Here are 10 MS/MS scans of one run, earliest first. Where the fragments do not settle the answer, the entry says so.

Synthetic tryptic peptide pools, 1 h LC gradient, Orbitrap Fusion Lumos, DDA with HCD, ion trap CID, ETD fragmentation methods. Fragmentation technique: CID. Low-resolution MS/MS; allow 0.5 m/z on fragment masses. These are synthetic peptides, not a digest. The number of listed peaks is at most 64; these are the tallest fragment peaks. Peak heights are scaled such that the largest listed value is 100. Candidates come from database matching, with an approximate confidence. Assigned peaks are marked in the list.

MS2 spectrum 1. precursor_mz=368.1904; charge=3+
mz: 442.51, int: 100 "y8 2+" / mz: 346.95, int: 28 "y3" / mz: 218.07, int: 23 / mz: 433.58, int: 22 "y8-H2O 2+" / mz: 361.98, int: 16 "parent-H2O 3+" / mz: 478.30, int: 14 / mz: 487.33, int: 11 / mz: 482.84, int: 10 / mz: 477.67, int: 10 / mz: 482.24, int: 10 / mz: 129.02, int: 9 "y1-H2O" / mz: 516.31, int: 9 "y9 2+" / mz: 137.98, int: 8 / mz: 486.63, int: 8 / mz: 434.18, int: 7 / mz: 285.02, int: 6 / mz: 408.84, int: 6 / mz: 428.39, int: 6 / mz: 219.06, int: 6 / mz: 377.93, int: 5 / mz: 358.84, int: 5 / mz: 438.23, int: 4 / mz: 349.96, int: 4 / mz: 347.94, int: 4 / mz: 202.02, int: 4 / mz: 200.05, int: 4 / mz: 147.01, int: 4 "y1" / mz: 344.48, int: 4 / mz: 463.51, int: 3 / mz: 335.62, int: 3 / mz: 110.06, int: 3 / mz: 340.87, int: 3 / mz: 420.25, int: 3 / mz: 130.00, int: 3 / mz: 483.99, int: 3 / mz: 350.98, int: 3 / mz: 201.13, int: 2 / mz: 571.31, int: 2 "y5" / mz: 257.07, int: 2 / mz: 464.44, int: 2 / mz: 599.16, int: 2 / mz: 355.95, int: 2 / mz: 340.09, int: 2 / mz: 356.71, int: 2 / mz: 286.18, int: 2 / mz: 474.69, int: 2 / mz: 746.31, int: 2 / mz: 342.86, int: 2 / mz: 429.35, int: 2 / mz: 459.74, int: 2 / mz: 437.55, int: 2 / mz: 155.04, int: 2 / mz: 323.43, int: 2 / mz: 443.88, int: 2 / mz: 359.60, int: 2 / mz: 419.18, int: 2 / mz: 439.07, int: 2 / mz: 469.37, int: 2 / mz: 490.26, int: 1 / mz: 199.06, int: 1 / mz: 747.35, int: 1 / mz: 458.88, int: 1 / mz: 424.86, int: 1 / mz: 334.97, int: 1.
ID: AM[+15.9949]EALSHLSK
Estimated confidence: 99%
Error: +0.5 ppm | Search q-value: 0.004 | Cleavage: one end was not made by the enzyme

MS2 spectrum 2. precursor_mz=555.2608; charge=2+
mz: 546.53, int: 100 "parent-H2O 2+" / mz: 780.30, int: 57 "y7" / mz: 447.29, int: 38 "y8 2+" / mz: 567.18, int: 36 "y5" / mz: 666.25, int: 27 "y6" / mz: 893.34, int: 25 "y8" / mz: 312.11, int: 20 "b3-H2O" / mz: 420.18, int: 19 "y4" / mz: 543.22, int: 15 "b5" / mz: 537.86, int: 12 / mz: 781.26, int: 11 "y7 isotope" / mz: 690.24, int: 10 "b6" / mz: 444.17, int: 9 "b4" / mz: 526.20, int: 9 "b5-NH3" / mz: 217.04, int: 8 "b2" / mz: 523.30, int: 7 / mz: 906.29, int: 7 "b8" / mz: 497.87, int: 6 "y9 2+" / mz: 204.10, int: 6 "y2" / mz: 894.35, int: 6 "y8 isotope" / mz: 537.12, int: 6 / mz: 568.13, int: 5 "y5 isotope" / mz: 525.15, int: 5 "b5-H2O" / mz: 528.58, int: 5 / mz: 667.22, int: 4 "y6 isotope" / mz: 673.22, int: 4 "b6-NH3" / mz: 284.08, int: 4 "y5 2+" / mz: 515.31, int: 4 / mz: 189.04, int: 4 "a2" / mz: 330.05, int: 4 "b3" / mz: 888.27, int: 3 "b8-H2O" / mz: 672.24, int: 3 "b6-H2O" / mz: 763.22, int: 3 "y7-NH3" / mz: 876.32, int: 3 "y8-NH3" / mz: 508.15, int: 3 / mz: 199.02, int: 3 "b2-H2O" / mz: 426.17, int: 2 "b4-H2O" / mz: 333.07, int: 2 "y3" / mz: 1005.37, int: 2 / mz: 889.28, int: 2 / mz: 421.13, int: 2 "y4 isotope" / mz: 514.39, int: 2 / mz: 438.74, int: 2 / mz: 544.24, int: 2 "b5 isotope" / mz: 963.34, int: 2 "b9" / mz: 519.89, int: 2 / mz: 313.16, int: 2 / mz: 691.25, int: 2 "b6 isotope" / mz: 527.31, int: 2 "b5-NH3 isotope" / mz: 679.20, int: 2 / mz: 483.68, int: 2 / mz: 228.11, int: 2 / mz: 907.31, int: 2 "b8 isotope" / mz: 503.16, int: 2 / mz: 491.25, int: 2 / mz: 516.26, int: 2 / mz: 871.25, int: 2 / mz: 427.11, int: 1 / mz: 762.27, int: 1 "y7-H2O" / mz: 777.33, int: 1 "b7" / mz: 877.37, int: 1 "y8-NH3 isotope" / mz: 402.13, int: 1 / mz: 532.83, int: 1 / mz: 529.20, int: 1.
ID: DTLNVM[+15.9949]SEGK
Estimated confidence: 99%
Error: +0.0 ppm | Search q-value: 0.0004 | Cleavage: one end was not made by the enzyme

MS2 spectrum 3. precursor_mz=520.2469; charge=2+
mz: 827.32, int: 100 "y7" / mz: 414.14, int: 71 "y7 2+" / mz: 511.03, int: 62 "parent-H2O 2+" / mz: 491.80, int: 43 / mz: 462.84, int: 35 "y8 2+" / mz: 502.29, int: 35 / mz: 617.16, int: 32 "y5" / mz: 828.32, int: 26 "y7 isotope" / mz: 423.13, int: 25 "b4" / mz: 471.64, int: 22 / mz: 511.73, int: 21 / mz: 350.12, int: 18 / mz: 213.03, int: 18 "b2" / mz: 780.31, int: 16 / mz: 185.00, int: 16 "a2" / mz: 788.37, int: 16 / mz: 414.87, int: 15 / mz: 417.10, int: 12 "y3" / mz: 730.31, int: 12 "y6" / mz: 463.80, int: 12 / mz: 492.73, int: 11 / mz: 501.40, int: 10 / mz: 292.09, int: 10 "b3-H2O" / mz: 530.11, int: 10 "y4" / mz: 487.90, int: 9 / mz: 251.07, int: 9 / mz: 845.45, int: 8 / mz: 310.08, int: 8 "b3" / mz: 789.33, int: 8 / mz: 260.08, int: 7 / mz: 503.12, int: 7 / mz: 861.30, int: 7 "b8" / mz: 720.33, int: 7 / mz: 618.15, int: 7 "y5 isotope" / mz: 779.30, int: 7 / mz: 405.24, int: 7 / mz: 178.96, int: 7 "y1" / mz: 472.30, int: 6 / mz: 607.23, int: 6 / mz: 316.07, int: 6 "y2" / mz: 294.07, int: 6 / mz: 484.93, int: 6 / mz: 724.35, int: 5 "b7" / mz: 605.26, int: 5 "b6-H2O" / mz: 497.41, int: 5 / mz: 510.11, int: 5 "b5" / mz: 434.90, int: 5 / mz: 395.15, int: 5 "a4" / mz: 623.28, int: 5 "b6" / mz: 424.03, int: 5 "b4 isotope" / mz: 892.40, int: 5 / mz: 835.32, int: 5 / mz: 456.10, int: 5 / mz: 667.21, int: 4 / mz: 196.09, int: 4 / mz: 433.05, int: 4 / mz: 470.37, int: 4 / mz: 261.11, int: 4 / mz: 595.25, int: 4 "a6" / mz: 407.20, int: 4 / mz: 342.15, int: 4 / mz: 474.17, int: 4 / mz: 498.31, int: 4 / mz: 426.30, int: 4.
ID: DPPLSITHC[+57.0215]
Estimated confidence: 99%
Error: -1.1 ppm | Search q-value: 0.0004 | Cleavage: one end was not made by the enzyme

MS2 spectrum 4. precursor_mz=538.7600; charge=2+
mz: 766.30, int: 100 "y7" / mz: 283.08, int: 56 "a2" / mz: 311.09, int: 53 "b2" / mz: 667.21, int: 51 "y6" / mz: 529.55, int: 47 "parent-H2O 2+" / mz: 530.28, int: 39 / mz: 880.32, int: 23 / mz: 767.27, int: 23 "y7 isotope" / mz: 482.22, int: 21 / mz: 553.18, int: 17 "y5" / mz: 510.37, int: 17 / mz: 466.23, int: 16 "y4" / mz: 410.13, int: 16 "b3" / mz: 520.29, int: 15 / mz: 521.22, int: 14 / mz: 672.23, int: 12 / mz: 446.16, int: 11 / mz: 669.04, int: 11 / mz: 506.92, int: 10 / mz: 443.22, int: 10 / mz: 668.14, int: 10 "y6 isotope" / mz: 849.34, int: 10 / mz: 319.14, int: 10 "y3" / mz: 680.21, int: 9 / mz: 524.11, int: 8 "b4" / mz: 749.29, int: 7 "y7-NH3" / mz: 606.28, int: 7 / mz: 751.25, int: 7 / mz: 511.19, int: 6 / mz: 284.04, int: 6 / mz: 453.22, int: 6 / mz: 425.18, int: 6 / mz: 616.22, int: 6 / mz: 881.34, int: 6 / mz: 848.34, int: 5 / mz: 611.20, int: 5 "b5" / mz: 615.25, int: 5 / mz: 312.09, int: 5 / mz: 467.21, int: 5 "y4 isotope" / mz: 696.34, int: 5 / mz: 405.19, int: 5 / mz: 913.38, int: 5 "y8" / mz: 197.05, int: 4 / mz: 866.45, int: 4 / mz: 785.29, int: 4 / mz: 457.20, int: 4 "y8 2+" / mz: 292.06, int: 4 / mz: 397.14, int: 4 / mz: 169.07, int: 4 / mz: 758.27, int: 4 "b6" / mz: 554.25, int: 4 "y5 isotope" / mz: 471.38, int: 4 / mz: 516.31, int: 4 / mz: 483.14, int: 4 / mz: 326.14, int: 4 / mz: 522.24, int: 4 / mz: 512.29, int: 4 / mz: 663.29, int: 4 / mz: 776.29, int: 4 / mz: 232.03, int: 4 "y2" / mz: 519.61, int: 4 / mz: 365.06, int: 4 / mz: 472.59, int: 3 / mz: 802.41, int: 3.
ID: YFVNSFSGR
Estimated confidence: 99%
Error: -3.0 ppm | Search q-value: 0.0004 | Cleavage: one end was not made by the enzyme

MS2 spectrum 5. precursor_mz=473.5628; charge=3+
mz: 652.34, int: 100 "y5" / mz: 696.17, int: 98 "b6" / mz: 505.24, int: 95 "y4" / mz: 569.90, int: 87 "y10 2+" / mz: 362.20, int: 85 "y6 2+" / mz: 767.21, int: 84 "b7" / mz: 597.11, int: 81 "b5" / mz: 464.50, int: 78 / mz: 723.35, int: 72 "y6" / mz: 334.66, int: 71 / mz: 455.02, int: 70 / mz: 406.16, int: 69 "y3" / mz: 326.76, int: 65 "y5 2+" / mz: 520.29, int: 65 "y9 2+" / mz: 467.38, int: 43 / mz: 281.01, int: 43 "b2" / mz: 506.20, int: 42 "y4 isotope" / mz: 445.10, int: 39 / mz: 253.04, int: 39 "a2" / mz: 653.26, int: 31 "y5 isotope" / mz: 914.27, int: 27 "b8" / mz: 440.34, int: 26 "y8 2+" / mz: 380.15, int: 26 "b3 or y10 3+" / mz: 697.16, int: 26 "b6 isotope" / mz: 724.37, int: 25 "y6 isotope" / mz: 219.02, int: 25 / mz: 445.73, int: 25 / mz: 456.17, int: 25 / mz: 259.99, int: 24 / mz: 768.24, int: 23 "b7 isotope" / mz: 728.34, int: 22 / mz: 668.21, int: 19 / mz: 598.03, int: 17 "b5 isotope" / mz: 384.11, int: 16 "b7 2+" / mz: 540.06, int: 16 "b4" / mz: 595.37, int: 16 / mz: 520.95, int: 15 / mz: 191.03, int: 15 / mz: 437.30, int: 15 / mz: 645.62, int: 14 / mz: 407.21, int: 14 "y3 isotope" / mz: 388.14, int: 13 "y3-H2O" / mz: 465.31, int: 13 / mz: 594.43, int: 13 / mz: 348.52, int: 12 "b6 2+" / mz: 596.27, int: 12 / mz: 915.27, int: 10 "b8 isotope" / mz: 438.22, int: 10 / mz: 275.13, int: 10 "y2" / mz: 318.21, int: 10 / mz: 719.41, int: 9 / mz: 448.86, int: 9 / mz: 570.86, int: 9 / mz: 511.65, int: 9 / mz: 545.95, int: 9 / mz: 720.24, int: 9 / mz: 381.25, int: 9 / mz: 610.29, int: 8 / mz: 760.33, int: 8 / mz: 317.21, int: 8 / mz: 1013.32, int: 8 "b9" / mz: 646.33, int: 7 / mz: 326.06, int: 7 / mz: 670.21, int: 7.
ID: C[+39.9949]HVC[+57.0215]GVAFVMKK
Estimated confidence: 75%

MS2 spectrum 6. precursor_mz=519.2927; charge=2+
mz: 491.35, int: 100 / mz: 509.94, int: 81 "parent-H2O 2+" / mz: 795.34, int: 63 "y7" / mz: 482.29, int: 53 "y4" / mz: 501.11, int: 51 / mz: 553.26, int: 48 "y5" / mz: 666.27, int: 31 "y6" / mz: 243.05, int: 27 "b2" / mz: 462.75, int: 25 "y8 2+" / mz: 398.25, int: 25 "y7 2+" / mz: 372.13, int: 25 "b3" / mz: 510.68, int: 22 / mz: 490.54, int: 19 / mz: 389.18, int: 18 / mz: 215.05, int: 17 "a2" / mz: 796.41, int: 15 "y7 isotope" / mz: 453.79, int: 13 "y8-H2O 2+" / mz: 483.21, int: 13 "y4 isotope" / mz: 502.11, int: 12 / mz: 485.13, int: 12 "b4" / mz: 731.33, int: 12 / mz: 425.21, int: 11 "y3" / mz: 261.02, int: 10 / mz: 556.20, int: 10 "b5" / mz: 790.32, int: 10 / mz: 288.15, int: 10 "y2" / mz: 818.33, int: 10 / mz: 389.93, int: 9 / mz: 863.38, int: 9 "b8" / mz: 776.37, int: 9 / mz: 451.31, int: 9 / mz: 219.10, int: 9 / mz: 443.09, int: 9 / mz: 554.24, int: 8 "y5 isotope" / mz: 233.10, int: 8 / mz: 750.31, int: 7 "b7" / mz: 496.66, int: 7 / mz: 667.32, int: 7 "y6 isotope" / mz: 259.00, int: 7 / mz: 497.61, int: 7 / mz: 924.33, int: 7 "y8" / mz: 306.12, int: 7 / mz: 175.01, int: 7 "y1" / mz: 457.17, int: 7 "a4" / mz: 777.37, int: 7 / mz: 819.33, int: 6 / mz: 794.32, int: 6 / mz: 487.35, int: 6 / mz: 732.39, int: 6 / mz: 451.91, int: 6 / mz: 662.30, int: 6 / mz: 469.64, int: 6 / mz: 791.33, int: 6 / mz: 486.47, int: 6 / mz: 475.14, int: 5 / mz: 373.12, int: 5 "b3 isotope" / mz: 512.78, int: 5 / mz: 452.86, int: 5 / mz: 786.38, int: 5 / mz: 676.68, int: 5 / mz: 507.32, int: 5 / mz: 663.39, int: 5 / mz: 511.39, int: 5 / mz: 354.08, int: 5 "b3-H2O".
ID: IEELAGHIR
Estimated confidence: 99%
Error: +4.1 ppm | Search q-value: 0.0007 | Cleavage: one end was not made by the enzyme

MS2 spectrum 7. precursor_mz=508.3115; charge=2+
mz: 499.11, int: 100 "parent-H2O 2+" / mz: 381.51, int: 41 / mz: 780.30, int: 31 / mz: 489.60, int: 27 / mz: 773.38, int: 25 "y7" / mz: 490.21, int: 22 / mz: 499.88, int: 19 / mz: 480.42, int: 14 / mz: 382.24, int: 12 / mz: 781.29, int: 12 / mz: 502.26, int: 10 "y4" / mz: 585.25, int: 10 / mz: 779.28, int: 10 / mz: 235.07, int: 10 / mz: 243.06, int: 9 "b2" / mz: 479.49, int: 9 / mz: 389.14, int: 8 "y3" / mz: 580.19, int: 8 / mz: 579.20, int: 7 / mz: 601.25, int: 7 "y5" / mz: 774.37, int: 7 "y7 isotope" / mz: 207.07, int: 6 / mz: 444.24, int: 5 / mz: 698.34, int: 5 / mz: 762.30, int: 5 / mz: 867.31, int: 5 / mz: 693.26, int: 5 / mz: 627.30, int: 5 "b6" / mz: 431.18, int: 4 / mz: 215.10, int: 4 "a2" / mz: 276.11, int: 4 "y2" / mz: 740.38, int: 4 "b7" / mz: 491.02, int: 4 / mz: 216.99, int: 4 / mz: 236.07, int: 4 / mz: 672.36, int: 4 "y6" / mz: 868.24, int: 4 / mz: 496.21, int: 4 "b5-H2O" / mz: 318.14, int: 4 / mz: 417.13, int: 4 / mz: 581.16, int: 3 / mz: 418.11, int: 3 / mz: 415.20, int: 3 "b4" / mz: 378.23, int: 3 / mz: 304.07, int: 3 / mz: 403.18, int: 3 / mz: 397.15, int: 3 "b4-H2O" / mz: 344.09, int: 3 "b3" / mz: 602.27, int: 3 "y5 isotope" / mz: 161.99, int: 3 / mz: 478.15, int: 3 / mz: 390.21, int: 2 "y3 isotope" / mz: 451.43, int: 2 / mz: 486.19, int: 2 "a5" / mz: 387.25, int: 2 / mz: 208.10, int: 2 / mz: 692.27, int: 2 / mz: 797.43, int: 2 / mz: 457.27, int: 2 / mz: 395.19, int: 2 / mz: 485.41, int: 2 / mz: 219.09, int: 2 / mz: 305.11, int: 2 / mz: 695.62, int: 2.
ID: LETAVLLTR
Estimated confidence: 99%
Error: +1.1 ppm | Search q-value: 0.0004 | Cleavage: one end was not made by the enzyme

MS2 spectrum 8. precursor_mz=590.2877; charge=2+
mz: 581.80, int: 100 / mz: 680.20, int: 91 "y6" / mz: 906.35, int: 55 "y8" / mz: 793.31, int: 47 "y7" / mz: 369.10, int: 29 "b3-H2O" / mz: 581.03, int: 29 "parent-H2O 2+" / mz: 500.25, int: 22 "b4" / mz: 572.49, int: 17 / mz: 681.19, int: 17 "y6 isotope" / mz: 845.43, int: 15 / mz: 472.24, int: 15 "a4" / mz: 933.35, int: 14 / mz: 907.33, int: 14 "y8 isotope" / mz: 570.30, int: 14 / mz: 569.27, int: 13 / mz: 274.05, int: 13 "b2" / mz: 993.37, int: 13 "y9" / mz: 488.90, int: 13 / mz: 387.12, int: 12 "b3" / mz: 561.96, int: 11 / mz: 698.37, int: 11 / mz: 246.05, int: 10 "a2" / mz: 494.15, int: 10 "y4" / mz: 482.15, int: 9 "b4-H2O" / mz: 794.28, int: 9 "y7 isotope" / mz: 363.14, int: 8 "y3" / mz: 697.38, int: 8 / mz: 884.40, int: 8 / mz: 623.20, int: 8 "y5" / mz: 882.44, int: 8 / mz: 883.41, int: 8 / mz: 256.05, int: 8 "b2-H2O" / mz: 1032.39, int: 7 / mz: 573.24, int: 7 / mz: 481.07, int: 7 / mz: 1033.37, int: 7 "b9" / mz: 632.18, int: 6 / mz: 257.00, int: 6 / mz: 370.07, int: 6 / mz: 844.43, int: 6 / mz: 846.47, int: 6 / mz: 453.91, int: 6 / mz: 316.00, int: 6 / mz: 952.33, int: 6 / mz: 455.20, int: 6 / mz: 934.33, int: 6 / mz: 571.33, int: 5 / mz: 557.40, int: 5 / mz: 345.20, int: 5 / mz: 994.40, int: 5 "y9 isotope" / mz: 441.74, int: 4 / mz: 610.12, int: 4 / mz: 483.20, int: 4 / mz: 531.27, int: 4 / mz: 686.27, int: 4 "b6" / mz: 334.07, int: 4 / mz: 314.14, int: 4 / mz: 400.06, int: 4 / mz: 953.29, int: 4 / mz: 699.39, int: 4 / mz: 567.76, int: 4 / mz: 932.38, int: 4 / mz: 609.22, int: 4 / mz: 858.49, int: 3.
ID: WSLLGEMSEK
Estimated confidence: 99%
Error: -2.8 ppm | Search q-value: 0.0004 | Cleavage: one end was not made by the enzyme

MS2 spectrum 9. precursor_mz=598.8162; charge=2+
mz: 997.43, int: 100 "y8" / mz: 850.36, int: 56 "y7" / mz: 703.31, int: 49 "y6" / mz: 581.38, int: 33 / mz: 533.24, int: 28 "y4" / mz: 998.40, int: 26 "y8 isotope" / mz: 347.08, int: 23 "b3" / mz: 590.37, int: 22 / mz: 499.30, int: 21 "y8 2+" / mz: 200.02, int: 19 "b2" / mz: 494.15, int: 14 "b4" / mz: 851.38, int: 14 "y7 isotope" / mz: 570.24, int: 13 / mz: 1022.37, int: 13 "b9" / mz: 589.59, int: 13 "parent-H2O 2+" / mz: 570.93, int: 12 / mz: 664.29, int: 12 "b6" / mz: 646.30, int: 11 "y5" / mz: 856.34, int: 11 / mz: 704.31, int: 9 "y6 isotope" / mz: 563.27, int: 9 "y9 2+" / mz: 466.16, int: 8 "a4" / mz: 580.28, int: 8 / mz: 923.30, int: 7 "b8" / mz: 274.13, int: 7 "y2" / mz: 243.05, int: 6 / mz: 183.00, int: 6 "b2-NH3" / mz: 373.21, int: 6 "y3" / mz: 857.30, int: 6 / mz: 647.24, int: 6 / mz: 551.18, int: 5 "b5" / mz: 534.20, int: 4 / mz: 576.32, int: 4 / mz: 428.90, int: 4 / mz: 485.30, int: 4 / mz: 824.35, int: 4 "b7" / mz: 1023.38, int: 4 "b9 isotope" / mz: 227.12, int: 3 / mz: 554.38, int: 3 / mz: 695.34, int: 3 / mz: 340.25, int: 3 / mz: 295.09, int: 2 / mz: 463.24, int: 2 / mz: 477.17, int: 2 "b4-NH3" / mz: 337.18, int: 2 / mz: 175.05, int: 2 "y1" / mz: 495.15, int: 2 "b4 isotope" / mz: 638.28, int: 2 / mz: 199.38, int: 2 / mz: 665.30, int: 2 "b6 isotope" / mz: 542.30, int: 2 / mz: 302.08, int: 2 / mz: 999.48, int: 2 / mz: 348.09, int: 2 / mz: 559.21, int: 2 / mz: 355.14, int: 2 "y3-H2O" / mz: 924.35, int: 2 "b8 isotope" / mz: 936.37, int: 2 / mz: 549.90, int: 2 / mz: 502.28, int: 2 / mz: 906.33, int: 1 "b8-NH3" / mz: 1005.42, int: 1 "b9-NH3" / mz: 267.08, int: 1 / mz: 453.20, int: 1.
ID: AQFFGLC[+57.0215]VVR
Estimated confidence: 99%
Error: +0.5 ppm | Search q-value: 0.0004 | Cleavage: one end was not made by the enzyme

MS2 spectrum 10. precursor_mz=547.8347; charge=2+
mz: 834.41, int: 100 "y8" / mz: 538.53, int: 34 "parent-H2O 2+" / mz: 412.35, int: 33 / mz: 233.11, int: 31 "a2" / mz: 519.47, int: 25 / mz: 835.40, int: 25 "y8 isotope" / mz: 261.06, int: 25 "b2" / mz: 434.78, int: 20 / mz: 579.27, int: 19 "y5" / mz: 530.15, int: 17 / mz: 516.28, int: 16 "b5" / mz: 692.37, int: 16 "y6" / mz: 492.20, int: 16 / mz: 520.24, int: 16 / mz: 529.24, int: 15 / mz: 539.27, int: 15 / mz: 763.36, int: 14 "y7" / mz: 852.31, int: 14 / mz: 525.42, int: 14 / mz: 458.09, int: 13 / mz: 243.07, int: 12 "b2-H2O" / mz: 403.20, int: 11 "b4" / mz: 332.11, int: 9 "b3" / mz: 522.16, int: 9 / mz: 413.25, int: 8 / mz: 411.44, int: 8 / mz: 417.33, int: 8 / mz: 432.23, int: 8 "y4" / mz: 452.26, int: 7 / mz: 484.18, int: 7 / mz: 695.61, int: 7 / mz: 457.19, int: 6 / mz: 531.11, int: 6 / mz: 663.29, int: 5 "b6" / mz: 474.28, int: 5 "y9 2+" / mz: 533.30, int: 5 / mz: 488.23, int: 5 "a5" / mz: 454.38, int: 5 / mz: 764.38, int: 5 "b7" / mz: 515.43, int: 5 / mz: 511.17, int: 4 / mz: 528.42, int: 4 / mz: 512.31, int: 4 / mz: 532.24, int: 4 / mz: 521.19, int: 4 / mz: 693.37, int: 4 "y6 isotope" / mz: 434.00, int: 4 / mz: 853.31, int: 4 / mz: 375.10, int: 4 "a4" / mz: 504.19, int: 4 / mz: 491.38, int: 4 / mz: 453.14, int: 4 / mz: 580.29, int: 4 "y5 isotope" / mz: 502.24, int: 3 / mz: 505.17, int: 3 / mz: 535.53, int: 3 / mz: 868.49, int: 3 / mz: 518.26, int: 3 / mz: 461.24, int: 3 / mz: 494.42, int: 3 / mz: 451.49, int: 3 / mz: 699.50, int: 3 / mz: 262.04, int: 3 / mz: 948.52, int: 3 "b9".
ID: FIAALFTIAK
Estimated confidence: 99%
Error: +1.2 ppm | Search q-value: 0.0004 | Cleavage: one end was not made by the enzyme